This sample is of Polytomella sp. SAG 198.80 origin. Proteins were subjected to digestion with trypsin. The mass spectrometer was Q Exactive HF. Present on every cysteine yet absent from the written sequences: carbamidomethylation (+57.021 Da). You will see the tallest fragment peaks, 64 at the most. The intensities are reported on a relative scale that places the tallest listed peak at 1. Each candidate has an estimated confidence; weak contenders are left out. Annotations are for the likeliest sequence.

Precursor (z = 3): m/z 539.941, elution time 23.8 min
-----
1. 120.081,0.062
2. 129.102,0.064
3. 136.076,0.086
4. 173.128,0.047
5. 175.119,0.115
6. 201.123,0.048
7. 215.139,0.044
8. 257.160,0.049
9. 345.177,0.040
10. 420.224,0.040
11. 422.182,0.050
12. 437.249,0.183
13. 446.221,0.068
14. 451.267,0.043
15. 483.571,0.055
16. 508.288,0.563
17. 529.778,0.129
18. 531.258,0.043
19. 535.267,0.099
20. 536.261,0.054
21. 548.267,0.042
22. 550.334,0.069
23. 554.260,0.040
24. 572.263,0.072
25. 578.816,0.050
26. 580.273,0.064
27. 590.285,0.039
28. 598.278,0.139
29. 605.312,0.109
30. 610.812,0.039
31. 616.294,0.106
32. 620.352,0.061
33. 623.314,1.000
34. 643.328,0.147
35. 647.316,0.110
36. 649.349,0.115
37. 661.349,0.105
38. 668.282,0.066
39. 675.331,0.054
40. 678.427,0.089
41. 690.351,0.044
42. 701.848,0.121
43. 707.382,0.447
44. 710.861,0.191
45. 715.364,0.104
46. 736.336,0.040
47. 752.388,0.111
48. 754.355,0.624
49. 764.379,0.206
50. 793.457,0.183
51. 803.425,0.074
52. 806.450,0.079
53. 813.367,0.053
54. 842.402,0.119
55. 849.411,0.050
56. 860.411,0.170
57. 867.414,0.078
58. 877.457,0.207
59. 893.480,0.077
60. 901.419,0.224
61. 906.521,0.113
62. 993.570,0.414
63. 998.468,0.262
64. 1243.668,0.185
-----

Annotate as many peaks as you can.
  175.12 y1 +R
  451.27 y3 +IY
  550.33 y4 +V
  678.43 y5 +K
  793.46 y6 +D
  993.57 y8 +SL
  578.82 y9++ +Y
  1243.67 y10 +S
  715.36 y12++ +GE
  136.08 imm(Y)

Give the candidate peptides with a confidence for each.
TSGESYSLDKVIYR - 99%

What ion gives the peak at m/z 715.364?
m/z: 715.364 | Ion: y12++ | Description: the last 12 residues (GESYSLDKVIYR), charge 2+

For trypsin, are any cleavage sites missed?
It contains 1, located after K10.

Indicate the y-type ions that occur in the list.
y1, y3, y4, y5, y6, y8, y9, y10 and y12.

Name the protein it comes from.
Tryptophan synthase beta chain-like PALP domain-containing protein (PPAR00522_LOCUS4657, A0A7S0UPV5, Polytomella parva), residues 66 to 79.